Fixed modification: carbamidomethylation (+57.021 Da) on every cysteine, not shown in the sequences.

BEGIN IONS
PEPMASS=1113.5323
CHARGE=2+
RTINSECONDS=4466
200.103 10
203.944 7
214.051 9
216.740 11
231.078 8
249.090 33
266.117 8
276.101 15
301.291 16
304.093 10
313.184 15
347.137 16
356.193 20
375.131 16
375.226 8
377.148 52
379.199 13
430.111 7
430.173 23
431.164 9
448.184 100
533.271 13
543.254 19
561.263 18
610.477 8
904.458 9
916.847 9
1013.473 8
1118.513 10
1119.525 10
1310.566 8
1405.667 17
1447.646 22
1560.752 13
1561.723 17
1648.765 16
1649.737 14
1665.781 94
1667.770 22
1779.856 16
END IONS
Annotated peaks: 356.193 = y3 +HLS | 1118.513 = y10 | 1405.667 = y13 +STV | 1665.781 = y15 +PY | 249.090 = b2 +TM(ox) | 377.148 = b3 +Q | 448.184 = b4 +A | 561.263 = b5 +L | 1648.765 = y15-NH3 | 231.078 = b2-H2O | 430.173 = b4-H2O | 543.254 = b5-H2O | 533.271 = a5 | 200.103 = int. QA | 276.101 = int. M(ox)Q | 313.184 = int. QAL | 347.137 = int. M(ox)QA | 1119.525 = y10 13C
Candidate: TM(ox)QALPYSTVGNSNNYLHLS (probable, 90%)
Molecular formula: C96H148N26O33S
Calculated mass: 2225.0423 Da
Error: +3.5 ppm
Matched intensity: 65%
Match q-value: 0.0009
Protein: Complement C3 (C3, P01024)
Residues: 440-459
Protein's organism: Homo sapiens
Cleavage: one end was not made by the enzyme
Residues whose order the peaks leave open: T1-M2, P6-Y7, S8-V10, G11-L17, H18-S20

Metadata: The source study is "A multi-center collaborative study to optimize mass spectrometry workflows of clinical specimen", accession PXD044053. Material from Homo sapiens was analysed. Proteins were proteolysed with trypsin. Fragmented by HCD.